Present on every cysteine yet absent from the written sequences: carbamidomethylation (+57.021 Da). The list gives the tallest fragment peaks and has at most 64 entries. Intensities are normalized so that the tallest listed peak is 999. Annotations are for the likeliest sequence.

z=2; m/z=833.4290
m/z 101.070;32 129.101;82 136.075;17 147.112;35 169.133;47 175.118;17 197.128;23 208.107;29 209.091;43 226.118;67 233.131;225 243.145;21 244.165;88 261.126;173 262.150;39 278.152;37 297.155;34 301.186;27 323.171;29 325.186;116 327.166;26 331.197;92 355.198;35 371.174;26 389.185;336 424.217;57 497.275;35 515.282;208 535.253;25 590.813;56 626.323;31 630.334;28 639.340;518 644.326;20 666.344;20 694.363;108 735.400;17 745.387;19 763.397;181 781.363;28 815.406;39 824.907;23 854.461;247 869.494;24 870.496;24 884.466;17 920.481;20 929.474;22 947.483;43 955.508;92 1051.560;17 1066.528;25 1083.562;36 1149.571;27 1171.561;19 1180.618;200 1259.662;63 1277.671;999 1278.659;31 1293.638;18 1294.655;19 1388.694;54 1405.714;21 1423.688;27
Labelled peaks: Imm-Q (101.070) | y1-18 (129.101) | y1 (147.112) | b2-64 (197.128) | int QP (226.118) | a2 (233.131) | b2 (261.126) | int QPP (323.171) | b3-64 (325.186) | int PQT (327.166) | y3 (331.197) | b3-18 (371.174) | b3 (389.185) | int PPQT (424.217) | y5-18 (497.275) | y5 (515.282) | y11^2 (590.813) | y12-18^2 (630.334) | y12^2 (639.340) | y6 (644.326) | int PQTPLE (666.344) | y13-18^2 (694.363) | prec-17^2 (824.907) | y8 (854.461) | y9 (955.508) | y10 (1083.562) | y11 (1180.618) | y12-18 (1259.662) | y12 (1277.671) | y13-17 (1388.694)
Call: M[Oxidation]IQPPQTPLEPSPSK (confidence 99%)
Modifications: oxidation on M1
Intensity explained: 78%
Bond coverage: 10 of 14
From protein: CGL160/ATPI domain-containing protein (KIW84_073667, A0A9D4ZZC8)
Protein's organism: Pisum sativum
Observed mass: 1664.843 Da
Order not shown by the fragments: M1-I2, P8-L9, P11-S12, P13-S14

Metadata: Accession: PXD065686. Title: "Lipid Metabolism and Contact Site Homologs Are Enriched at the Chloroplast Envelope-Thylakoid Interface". The sample comes from Lathyrus oleraceus. Experimental condition: material: chloroplast membrane fraction; extract: sucrose gradient membrane fraction, in-gel tryptic digest. Digest: trypsin. The peptides were measured on Orbitrap Eclipse.